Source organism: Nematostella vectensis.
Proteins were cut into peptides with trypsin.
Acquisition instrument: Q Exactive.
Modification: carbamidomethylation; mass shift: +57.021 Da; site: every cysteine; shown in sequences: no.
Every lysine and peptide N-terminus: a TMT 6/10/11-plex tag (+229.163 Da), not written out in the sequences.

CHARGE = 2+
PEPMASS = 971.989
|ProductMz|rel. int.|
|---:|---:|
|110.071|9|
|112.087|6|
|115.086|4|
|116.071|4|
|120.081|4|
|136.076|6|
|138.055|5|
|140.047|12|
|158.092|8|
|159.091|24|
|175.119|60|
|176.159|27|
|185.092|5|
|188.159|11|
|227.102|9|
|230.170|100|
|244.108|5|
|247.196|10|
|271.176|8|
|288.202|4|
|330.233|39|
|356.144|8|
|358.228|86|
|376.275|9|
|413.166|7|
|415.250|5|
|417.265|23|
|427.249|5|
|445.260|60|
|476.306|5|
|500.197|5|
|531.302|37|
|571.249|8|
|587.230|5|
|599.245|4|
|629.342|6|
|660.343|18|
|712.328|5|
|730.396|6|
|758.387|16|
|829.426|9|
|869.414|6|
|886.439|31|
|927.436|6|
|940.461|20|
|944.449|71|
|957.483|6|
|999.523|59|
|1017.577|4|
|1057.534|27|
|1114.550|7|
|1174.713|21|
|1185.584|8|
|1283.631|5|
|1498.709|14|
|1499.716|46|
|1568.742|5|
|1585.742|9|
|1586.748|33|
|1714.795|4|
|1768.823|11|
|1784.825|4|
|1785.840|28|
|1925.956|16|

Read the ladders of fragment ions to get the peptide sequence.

The precursor, m/z 971.989 with charge state 2+, has neutral mass 1941.963 Da.

y ladder, starting at 19.018 for water plus a proton, read from the C-terminus:
y1 175.119: +156.101 = R
y2 288.202: +113.083 = L/I
y4 531.302: +243.100 = possibly D + Q, or E + N, or G + W
y5 660.343: +129.041 = E
y7 886.439: +226.096 = possibly E + P
y8 999.523: +113.084 = L/I
y9 1114.550: +115.027 = D
y10 1185.584: +71.034 = A
y ion 1498.709: +313.125 = a stretch of undetermined residues
y ion 1585.742: +87.033 = S
The last y ion falls 357.23 short of MH+, which corresponds to Q with the terminal +229.16

b series, read from the N-terminus, beginning at a proton (1.007):
b1 358.228: +357.221 = Q with the terminal +229.16
b2 445.260: +87.032 = S
b4 629.342: +184.082 = possibly P + S
b5 758.387: +129.045 = E
b6 829.426: +71.039 = A
b7 944.449: +115.023 = D
b8 1057.534: +113.085 = L/I
b10 1283.631: +226.097 = possibly E + P

Reading, N- to C-terminus: QS[gap 184.082]EADL[gap 226.097]E[gap 243.100]LR (unresolved stretches are given as masses). Any L could be I.

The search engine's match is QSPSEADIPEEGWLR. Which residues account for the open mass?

PS accounts for the 184.082 gap (calc. 184.085).
PE accounts for the 226.097 gap (calc. 226.095).
GW accounts for the 243.100 gap (calc. 243.101).
The peptide's calculated mass is 1941.964 Da.

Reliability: confident, 99%
Annotation: 230.17 -> whole tag, 358.23 -> b1, 944.45 -> b7, 445.26 -> b2, 175.12 -> y1, 999.52 -> y8, 330.23 -> a1, 531.30 -> y4, 886.44 -> y7, 1057.53 -> b8, 159.09 -> immonium W, 417.27 -> a2, 660.34 -> y5, 758.39 -> b5, 1498.71 -> y13, 1585.74 -> y14, 829.43 -> b6, 227.10 -> internal-PE, 271.18 -> y2-NH3, 356.14 -> internal-PEE, 1185.58 -> y10, 158.09 -> y1-NH3, 413.17 -> internal-PEEG, 1114.55 -> y9, 629.34 -> b4, 730.40 -> a5, 869.41 -> y7-NH3, 112.09 -> immonium R-NH3, 427.25 -> b2-H2O, 712.33 -> internal-PEEGWL, 1283.63 -> b10, 244.11 -> internal-GW, 500.20 -> internal-PSEAD, 185.09 -> internal-SP, 599.25 -> internal-PEEGW, 288.20 -> y2